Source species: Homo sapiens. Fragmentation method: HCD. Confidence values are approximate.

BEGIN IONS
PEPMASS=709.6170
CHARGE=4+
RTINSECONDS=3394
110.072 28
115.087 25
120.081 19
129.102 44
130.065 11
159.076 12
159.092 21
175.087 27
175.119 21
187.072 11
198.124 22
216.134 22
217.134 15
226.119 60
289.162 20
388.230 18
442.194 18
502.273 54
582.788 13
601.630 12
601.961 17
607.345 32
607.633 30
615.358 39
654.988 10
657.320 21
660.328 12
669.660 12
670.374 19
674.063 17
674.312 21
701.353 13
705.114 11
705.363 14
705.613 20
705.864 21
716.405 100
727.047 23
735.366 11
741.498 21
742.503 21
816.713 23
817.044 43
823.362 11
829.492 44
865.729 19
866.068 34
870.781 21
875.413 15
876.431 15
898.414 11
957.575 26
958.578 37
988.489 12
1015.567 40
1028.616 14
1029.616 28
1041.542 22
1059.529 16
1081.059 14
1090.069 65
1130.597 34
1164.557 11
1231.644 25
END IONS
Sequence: PQTDSKPPEGLLGFHTDWLTLNVGGR
Estimated confidence: 0.99
Molecular formula: C127H195N35O39
Calculated mass: 2834.4351 Da
Precursor error: +1.3 ppm
Explained intensity: 59%
Backbone bonds with an ion: 14 of 25
Taxon: Homo sapiens
Measured neutral mass: 2834.439 Da
Annotated peaks: {"175.119": "y1", "289.162": "y3", "388.230": "y4", "502.273": "y5", "615.358": "y6", "716.405": "y7", "829.492": "y8", "1015.567": "y9", "1130.597": "y10", "1231.644": "y11", "1041.542": "y19(2+)", "1090.069": "y20(2+)", "727.047": "y20(3+)", "870.781": "y24(3+)", "226.119": "b2", "442.194": "b4", "657.320": "b6", "607.633": "b17(3+)", "669.660": "b18(3+)", "1081.059": "y20-18(2+)", "198.124": "a2", "705.114": "p-18(4+)", "705.363": "p-17(4+)", "159.076": "int. EG-28", "187.072": "int. EG", "216.134": "int. SK", "607.345": "int. PPEGLL", "110.072": "immonium H", "120.081": "immonium F", "159.092": "immonium W", "705.613": "p-17(4+)+i", "705.864": "p-17(4+)+2i"}